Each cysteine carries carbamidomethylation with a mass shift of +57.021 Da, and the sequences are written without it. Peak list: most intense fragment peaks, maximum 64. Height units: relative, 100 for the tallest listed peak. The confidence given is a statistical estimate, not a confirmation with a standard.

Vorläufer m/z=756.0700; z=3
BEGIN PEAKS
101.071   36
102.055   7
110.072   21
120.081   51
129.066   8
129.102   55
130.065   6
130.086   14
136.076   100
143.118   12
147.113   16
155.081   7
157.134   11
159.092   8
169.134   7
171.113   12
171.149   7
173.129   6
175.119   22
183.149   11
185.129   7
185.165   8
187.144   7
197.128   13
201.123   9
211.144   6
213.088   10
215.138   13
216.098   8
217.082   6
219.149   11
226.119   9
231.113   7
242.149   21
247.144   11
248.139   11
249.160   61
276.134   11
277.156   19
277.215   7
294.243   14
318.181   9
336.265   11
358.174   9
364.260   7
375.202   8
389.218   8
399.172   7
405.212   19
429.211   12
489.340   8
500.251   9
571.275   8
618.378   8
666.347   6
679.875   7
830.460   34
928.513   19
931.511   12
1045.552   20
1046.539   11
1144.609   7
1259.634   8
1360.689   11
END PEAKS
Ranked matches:
1) YLQFVAALTDVNTPDETKLK: high
Modifications: none
Chemical formula: C103H164N24O33
Precursor mass error: -0.5 ppm
Explained intensity: 71%
Backbone bonds with an ion: 11 of 19
Species: Homo sapiens
Measured neutral mass: 2265.188 Da
Order taken from the database: Y1-L2, F4-L8, P14-D15, T17-L19
Peaks accounted for: y(1) = 147.11; y(4) = 489.34; y(5) = 618.38; y(7) = 830.46; y(8) = 931.51; y(9) = 1045.55; y(10) = 1144.61; y(11) = 1259.63; y(12) = 1360.69; b(2) = 277.16; b(3) = 405.21; y(1)-H2O = 129.10; y(1)-NH3 = 130.09; a(2) = 249.16; int(VA-CO) = 143.12; int(AL-CO) = 157.13; int(VA) = 171.11; int(AL) = 185.13; int(LT-CO) = 187.14; int(LT-H2O) = 197.13; int(PD) = 213.09; int(LT) = 215.14; int(NT) = 216.10; int(TD) = 217.08; int(FV-CO) = 219.15; int(LQ) = 242.15; int(FV) = 247.14; int(QF-CO) = 248.14; int(QF) = 276.13; int(FVA) = 318.18; int(QFV) = 375.20; int(LQF) = 389.22; immonium Q = 101.07; immonium E = 102.06; immonium F = 120.08; immonium Y = 136.08

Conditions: The biological source of the sample is Homo sapiens. The sample: material: peripheral blood mononuclear cells; treatment: untreated control; extract: nuclear proteins; method: Q Exactive LC-MS/MS. The enzyme used for digestion was trypsin. Fragment ions were generated by HCD.